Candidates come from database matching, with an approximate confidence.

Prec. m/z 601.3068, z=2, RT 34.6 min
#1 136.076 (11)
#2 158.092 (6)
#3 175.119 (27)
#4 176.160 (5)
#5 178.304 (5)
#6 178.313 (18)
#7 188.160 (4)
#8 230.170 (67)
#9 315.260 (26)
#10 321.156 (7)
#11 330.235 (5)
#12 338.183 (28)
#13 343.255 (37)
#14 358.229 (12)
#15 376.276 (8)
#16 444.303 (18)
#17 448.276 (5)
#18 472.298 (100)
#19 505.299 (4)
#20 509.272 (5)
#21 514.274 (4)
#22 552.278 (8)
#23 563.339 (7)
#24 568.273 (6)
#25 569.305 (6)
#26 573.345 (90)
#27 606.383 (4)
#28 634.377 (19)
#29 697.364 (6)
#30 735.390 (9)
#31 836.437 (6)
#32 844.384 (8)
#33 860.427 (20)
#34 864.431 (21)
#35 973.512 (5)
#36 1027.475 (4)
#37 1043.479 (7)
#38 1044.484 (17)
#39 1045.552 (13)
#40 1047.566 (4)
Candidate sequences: {"(tmt)-QFETEYR": "99%"}
Cleavages seen: 6 of 6; Stretches of unproven order: none
Labelled peaks:
#1 136.076 (11) "Y immonium"
#2 158.092 (6) "y1-NH3"
#3 175.119 (27) "y1"
#4 176.160 (5) "unknown"
#5 178.304 (5) "unknown"
#6 178.313 (18) "unknown"
#7 188.160 (4) "unknown"
#8 230.170 (67) "intact tag"
#9 315.260 (26) "unknown"
#10 321.156 (7) "y2-NH3"
#11 330.235 (5) "a1"
#12 338.183 (28) "y2"
#13 343.255 (37) "unknown"
#14 358.229 (12) "b1"
#15 376.276 (8) "unknown"
#16 444.303 (18) "unknown"
#17 448.276 (5) "unknown"
#18 472.298 (100) "unknown"
#19 505.299 (4) "b2"
#20 509.272 (5) "unknown"
#21 514.274 (4) "unknown"
#22 552.278 (8) "unknown"
#23 563.339 (7) "unknown"
#24 568.273 (6) "y4"
#25 569.305 (6) "unknown"
#26 573.345 (90) "unknown"
#27 606.383 (4) "unknown"
#28 634.377 (19) "unknown"
#29 697.364 (6) "unknown"
#30 735.390 (9) "b4"
#31 836.437 (6) "a5"
#32 844.384 (8) "y6"
#33 860.427 (20) "unknown"
#34 864.431 (21) "b5"
#35 973.512 (5) "unknown"
#36 1027.475 (4) "unknown"
#37 1043.479 (7) "unknown"
#38 1044.484 (17) "unknown"
#39 1045.552 (13) "unknown"
#40 1047.566 (4) "unknown"
Further peaks fit a co-eluting peptide: (tmt)-IYGAPPAER (2+, m/z 601.84): 563.34 = b3; 569.31 = y5; 634.38 = b4; 697.36 = y7; 860.43 = y8

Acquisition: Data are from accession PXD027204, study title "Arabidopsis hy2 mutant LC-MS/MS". Species of origin: Arabidopsis thaliana. Experimental condition: strain: Col-4; material: seedlings; genotype: wild type; medium: half-strength Murashige and Skoog, 1% sucrose, agar; fraction: 5. Peptides were generated by digestion with trypsin. Spectra were recorded on Orbitrap Fusion Lumos using HCD fragmentation.